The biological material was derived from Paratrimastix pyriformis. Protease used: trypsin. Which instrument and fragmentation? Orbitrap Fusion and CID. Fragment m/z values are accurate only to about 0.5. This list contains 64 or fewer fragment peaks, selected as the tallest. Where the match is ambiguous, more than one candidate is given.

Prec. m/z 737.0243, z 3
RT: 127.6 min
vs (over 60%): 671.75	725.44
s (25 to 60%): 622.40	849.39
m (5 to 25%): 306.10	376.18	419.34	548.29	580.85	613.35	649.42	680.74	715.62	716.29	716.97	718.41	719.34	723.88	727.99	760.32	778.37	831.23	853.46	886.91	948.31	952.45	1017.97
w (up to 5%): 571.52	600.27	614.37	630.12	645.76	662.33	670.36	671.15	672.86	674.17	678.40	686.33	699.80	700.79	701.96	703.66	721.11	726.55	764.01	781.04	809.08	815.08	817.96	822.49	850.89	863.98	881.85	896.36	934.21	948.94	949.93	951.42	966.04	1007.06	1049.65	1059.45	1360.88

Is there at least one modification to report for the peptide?
Yes, this peptide has a TMT 6/10/11-plex tag on the N-terminus.

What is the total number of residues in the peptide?
Residues: 17.

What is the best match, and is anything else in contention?
[+229.1629]-DMPLEDETTVAETELMR
Reliability: firm, 99%
Lower-ranked matches: none in contention

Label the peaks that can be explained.
y2 = 306.10 | y3 = 419.34 | y4 = 548.29 | b8^2+ = 580.85 | b9-H2O^2+ = 622.40 | y5 = 649.42 | b10-H2O^2+ = 671.75 | b10^2+ = 680.74 | b4 = 686.33 | b11^2+ = 716.29 | y6-H2O = 760.32 | y6 = 778.37 | b12^2+ = 781.04 | b13^2+ or y7-H2O = 831.23 | y7 = 849.39 | b14-H2O^2+ = 886.91 | b15^2+ = 952.45 | b16^2+ = 1017.97 | y9 = 1049.65 | b7 = 1059.45

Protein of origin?
Ubiquitin-like domain-containing protein (PAPYR_2161, A0ABQ8UXT8), residues 456 to 472.

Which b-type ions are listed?
b4, b7, b8, b10, b11, b12, b15 and b16.